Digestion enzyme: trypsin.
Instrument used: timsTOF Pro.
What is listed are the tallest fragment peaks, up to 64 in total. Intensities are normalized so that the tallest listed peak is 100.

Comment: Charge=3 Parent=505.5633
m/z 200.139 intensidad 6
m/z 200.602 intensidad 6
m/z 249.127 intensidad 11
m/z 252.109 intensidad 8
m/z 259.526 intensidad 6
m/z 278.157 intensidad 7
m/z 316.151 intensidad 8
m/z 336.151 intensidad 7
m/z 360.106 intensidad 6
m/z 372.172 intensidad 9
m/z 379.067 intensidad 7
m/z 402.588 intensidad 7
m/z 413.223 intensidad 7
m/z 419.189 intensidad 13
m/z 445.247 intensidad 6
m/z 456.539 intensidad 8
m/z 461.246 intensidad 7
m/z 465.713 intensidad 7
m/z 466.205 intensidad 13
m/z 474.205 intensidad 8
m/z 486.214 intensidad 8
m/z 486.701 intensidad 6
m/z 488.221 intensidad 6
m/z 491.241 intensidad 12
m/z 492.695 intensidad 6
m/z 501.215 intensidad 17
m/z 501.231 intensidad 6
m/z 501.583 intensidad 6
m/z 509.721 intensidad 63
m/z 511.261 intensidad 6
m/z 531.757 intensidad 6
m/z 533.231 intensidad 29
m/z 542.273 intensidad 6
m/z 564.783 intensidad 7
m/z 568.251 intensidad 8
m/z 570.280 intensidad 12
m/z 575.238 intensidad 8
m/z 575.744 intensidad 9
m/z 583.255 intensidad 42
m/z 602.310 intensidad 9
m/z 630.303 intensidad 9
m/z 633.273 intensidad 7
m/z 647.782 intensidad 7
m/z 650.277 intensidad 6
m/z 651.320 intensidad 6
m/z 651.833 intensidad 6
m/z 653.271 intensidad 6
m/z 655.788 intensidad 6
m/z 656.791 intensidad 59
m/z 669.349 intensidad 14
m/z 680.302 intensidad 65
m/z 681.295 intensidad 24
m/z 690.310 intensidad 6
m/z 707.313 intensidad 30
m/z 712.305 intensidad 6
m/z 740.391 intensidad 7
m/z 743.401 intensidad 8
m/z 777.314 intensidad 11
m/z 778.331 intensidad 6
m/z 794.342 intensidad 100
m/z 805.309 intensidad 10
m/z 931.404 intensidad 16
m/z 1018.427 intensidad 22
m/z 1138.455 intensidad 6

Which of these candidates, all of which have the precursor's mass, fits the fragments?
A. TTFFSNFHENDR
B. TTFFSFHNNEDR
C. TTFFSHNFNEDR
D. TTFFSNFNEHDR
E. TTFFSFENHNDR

The answer is C.

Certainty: 99%
Labelled peaks: y3 at 419.189 | y4 at 533.231 | y5 at 680.302 | y6 at 794.342 | y7 at 931.404 | y7++ at 466.205 | y8 at 1018.427 | y8++ at 509.721 | y9++ at 583.255 | y10++ at 656.791 | y11++ at 707.313 | y6-NH3 at 777.314 | y10-H2O++ at 647.782 | internal HN at 252.109 | internal FSHN at 486.214